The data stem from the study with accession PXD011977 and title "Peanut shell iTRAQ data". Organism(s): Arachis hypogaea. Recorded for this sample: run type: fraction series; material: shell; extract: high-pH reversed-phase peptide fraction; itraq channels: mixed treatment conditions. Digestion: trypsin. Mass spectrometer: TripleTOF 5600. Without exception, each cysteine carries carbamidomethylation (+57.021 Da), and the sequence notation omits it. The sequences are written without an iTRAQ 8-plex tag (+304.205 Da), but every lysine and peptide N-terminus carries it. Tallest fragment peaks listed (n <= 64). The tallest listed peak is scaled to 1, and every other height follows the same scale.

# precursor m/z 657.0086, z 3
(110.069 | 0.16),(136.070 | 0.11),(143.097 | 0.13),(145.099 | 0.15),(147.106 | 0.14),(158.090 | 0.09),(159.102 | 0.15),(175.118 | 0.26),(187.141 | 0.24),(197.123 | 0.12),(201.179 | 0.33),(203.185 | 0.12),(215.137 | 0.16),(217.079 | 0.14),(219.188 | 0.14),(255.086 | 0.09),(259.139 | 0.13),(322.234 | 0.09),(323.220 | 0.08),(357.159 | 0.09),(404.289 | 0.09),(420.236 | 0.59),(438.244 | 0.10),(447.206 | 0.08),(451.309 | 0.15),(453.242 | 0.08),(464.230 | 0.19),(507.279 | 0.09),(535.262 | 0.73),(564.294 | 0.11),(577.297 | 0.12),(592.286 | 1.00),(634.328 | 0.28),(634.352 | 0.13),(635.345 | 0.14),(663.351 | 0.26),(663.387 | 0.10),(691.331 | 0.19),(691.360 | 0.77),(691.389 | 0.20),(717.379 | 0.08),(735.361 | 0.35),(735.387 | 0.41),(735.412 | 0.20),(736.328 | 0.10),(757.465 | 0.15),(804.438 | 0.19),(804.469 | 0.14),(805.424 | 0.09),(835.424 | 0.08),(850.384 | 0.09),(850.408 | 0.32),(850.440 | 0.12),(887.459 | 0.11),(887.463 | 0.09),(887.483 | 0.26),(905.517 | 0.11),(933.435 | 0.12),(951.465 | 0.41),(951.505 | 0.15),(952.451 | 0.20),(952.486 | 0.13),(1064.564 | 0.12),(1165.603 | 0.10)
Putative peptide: DNGVITITDTGIGMTR picked at isotope +1
Confidence in the match: good
Modified residues: only the fixed ones
Calculated monoisotopic mass: 1967.0300 Da
Peak annotations:
175.118 → y1
464.230 → y4
634.328 → y6
735.387 → y7
850.408 → y8
951.465 → y9
1165.603 → y11
420.236 → b1
158.090 → y1-17
259.139 → y2-17
447.206 → y4-17
717.379 → y7-18
933.435 → y9-18
887.483 → b6-17